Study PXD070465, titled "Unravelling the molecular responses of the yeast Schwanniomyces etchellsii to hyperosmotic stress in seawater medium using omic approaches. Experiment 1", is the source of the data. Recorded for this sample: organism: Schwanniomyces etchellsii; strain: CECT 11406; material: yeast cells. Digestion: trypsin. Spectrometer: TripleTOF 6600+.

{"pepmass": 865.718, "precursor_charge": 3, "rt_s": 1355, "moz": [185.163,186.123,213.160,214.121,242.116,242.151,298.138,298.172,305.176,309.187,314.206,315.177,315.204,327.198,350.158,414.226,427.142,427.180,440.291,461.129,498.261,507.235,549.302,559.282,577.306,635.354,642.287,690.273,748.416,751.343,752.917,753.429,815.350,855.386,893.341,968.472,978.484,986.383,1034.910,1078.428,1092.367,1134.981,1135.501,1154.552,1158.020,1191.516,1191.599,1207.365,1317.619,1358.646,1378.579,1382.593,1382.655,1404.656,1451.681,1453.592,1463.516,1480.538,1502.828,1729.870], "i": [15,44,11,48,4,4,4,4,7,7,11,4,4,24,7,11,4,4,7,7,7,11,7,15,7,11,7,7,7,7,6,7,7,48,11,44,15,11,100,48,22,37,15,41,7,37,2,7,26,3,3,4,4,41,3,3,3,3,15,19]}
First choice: NVILSPWC(+57.02)GDADC(+57.02)EDDIKDSSAK (0.99)
Modifications: carbamidomethylation on C8 and carbamidomethylation on C13
Backbone bonds with an ion: 11 of 22
Order not shown by the fragments: N1-V2, C8-D10, D12-E14, I17-K18, D19-K23
Interpreted peaks: 185.16 int(VI-CO), 186.12 a2, 213.16 int(VI), 214.12 b2, 309.19 b3-H2O, 314.21 int(ILS), 327.20 b3, 440.29 b4, 507.24 y5, 748.42 y7, 893.34 y16^2+, 978.48 y9, 986.38 y17^2+, 1034.91 y18^2+, 1078.43 y19^2+, 1134.98 y20^2+, 1191.52 y21^2+, 1382.59 y12, 1453.59 y13